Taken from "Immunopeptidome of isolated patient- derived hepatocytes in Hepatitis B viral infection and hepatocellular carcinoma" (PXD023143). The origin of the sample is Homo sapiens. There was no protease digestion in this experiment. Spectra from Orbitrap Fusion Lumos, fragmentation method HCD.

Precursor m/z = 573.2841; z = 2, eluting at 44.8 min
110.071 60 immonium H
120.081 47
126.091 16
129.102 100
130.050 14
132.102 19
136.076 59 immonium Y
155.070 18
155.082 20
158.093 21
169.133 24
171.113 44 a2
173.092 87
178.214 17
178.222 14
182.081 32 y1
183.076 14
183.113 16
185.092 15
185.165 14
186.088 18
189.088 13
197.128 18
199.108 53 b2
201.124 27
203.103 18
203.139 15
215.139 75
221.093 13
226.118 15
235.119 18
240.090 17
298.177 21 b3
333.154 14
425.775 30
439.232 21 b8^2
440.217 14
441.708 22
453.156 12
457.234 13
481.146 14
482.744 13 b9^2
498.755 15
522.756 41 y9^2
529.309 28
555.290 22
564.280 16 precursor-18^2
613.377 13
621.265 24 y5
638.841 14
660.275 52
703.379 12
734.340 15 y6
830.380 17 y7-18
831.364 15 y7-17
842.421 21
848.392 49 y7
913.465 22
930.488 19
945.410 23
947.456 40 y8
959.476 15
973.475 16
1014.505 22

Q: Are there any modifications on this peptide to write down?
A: No, none.

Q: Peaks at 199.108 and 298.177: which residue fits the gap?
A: The gap amounts to 99.069; the matching residue is valine (V) at residue mass 99.068.

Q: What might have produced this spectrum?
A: TPVNLTNHSY
P(correct): 0.99